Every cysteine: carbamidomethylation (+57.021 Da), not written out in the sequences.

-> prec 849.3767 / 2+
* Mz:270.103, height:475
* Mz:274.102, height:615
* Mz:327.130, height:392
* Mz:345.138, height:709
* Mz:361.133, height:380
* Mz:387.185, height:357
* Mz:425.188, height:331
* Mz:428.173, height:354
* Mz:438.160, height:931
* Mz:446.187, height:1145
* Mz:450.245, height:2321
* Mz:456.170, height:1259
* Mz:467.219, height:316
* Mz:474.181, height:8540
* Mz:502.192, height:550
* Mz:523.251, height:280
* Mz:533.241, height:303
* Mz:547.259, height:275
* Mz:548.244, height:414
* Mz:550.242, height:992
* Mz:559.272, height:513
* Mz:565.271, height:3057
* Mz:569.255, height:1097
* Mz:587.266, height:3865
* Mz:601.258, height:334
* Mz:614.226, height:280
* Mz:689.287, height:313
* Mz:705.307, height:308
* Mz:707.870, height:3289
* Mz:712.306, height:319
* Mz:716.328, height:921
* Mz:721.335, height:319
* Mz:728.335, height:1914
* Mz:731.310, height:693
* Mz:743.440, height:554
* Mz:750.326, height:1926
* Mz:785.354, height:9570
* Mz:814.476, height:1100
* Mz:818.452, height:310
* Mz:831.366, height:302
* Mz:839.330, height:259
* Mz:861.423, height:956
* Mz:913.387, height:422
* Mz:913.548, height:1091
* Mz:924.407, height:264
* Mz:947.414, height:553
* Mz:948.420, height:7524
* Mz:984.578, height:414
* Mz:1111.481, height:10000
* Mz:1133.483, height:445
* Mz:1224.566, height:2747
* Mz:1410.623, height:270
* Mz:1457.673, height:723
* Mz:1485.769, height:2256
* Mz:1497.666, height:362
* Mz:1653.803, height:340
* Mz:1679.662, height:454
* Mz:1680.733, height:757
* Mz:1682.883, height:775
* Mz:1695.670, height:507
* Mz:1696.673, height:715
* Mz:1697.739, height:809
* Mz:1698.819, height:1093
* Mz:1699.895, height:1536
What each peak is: [(1133.48, "y9"), (565.27, "b5"), (728.34, "b6 +Y"), (785.35, "b7 +G"), (547.26, "b5-H2O"), (548.24, "b5-NH3"), (1697.74, "prec")]
Match: NHIAEYGQGVCMYR (0.60)

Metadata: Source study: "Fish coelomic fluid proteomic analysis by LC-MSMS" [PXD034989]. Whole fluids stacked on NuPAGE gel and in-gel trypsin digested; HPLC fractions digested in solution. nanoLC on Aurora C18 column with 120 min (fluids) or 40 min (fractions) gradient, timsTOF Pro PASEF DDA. Digest: trypsin. Instrument for these spectra: timsTOF Pro.